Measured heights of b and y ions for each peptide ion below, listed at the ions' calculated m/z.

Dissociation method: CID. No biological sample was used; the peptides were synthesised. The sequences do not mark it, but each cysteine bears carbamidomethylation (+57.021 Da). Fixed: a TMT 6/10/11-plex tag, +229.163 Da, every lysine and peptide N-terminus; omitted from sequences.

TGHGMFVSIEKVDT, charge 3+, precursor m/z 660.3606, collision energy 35
Peak: 263.153 / 29 "b3++"
Peak: 291.664 / 87 "b4++"
Peak: 357.184 / 130 "b5++"
Peak: 430.718 / 434 "b6++"
Peak: 467.276 / 29 "y6++"
Peak: 480.252 / 290 "b7++"
Peak: 523.768 / 217 "b8++"
Peak: 525.298 / 87 "b3"
Peak: 580.310 / 72 "b9++"
Peak: 582.320 / 999 "b4"
Peak: 633.861 / 29 "y9++"
Peak: 644.831 / 261 "b10++"
Peak: 691.419 / 130 "y4"
Peak: 699.381 / 14 "y10++"
Peak: 713.360 / 43 "b5"
Peak: 820.461 / 275 "y5"
Peak: 823.460 / 116 "b11++"
Peak: 824.932 / 43 "y13++"
Peak: 860.429 / 29 "b6"
Peak: 872.995 / 43 "b12++"
Peak: 933.545 / 87 "y6"
Peak: 959.497 / 43 "b7"
Peak: 1020.577 / 159 "y7"
Peak: 1119.646 / 29 "y8"

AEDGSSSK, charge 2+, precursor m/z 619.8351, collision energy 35
Peak: 301.207 / 80 "b1"
Peak: 376.276 / 80 "y1"
Peak: 430.250 / 170 "b2"
Peak: 463.308 / 60 "y2"
Peak: 545.277 / 999 "b3"
Peak: 550.340 / 70 "y3"
Peak: 602.298 / 190 "b4"
Peak: 637.372 / 60 "y4"
Peak: 689.330 / 50 "b5"
Peak: 694.393 / 999 "y5"
Peak: 776.362 / 50 "b6"
Peak: 809.420 / 160 "y6"
Peak: 863.394 / 40 "b7"
Peak: 938.463 / 110 "y7"

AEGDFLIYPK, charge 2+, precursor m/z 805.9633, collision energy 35
Peak: 301.207 / 50 "b1"
Peak: 376.276 / 270 "y1"
Peak: 430.250 / 130 "b2"
Peak: 473.328 / 999 "y2"
Peak: 487.271 / 40 "b3"
Peak: 505.318 / 40 "y6++"
Peak: 591.342 / 20 "y8++"
Peak: 602.298 / 669 "b4"
Peak: 636.392 / 440 "y3"
Peak: 655.863 / 20 "y9++"
Peak: 749.476 / 569 "y4"
Peak: 862.560 / 519 "y5"
Peak: 975.535 / 679 "b7"
Peak: 1009.628 / 350 "y6"
Peak: 1124.655 / 10 "y7"
Peak: 1138.598 / 559 "b8"
Peak: 1181.677 / 90 "y8"
Peak: 1235.651 / 20 "b9"
Peak: 1310.719 / 30 "y9"

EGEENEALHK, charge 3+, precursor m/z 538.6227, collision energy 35
Peak: 188.642 / 10 "y1++"
Peak: 257.171 / 559 "y2++"
Peak: 313.713 / 120 "y3++"
Peak: 349.232 / 160 "y4++"
Peak: 359.213 / 60 "b1"
Peak: 376.276 / 699 "y1"
Peak: 413.753 / 20 "y5++"
Peak: 416.234 / 30 "b2"
Peak: 470.774 / 120 "y6++"
Peak: 513.335 / 999 "y2"
Peak: 545.277 / 120 "b3"
Peak: 619.796 / 250 "b9++"
Peak: 626.419 / 250 "y3"
Peak: 628.328 / 120 "y9++"
Peak: 674.319 / 240 "b4"
Peak: 697.456 / 80 "y4"
Peak: 788.362 / 190 "b5"
Peak: 917.405 / 220 "b6"
Peak: 988.442 / 390 "b7"
Peak: 1101.526 / 320 "b8"

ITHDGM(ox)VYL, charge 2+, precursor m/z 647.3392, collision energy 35
Peak: 295.165 / 20 "y2"
Peak: 348.698 / 10 "b4++"
Peak: 377.208 / 90 "b5++"
Peak: 444.302 / 10 "b2"
Peak: 450.726 / 579 "b6++"
Peak: 500.260 / 999 "b7++"
Peak: 581.792 / 759 "b8++"
Peak: 598.291 / 10 "y5"
Peak: 696.388 / 50 "b4"
Peak: 753.409 / 20 "b5"
Peak: 900.445 / 40 "b6"
Peak: 999.513 / 40 "b7"

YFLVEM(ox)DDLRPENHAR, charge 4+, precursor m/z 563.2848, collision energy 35
Peak: 249.133 / 22 "y4++"
Peak: 331.518 / 33 "y8+++"
Peak: 362.180 / 33 "y6++"
Peak: 369.860 / 11 "y9+++"
Peak: 393.234 / 22 "b1"
Peak: 440.231 / 78 "y7++"
Peak: 497.258 / 222 "y4"
Peak: 540.302 / 278 "b2"
Peak: 554.286 / 189 "y9++"
Peak: 570.946 / 11 "y14+++"
Peak: 611.800 / 411 "y10++"
Peak: 626.300 / 22 "y5"
Peak: 653.386 / 999 "b3"
Peak: 668.994 / 44 "b14+++"
Peak: 685.318 / 588 "y11++"
Peak: 692.673 / 33 "b15+++"
Peak: 723.353 / 33 "y6"
Peak: 749.839 / 699 "y12++"
Peak: 752.454 / 633 "b4"
Peak: 764.389 / 44 "b10++"
Peak: 799.373 / 144 "y13++"
Peak: 855.915 / 11 "y14++"
Peak: 877.437 / 33 "b12++"
Peak: 881.497 / 122 "b5"

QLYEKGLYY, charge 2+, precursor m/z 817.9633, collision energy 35
Peak: 358.229 / 160 "b1"
Peak: 471.313 / 110 "b2"
Peak: 560.842 / 200 "b5++"
Peak: 589.353 / 340 "b6++"
Peak: 634.376 / 90 "b3"
Peak: 645.895 / 889 "b7++"
Peak: 727.426 / 999 "b8++"
Peak: 763.419 / 160 "b4"
Peak: 872.508 / 180 "y5"
Peak: 1001.551 / 100 "y6"
Peak: 1120.677 / 10 "b5"
Peak: 1164.614 / 180 "y7"
Peak: 1177.698 / 10 "b6"
Peak: 1277.698 / 160 "y8"
Peak: 1290.782 / 20 "b7"

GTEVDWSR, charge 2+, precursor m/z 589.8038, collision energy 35
Peak: 175.119 / 30 "y1"
Peak: 262.151 / 10 "y2"
Peak: 287.192 / 20 "b1"
Peak: 388.239 / 30 "b2"
Peak: 448.230 / 939 "y3"
Peak: 517.282 / 170 "b3"
Peak: 563.257 / 20 "y4"
Peak: 616.350 / 80 "b4"
Peak: 662.326 / 90 "y5"
Peak: 731.377 / 999 "b5"
Peak: 791.368 / 20 "y6"
Peak: 892.416 / 20 "y7"
Peak: 917.457 / 70 "b6"
Peak: 1004.489 / 70 "b7"

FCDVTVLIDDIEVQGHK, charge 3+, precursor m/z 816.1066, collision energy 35
Peak: 376.276 / 473 "y1"
Peak: 377.239 / 105 "b1"
Peak: 399.245 / 105 "y5++"
Peak: 463.766 / 53 "y6++"
Peak: 513.335 / 315 "y2"
Peak: 520.309 / 158 "y7++"
Peak: 570.356 / 736 "y3"
Peak: 577.822 / 105 "y8++"
Peak: 635.335 / 105 "y9++"
Peak: 652.296 / 210 "b3"
Peak: 691.878 / 53 "y10++"
Peak: 698.415 / 421 "y4"
Peak: 748.420 / 210 "y11++"
Peak: 751.365 / 210 "b4"
Peak: 797.483 / 999 "y5"
Peak: 852.412 / 263 "b5"
Peak: 898.012 / 105 "y14++"
Peak: 926.526 / 263 "y6"
Peak: 951.481 / 631 "b6"
Peak: 1036.022 / 263 "b16++"
Peak: 1064.565 / 421 "b7"
Peak: 1177.649 / 210 "b8"
Peak: 1269.664 / 105 "y9"
Peak: 1292.676 / 105 "b9"
Peak: 1407.703 / 210 "b10"
Peak: 1520.787 / 53 "b11"
Peak: 1649.829 / 105 "b12"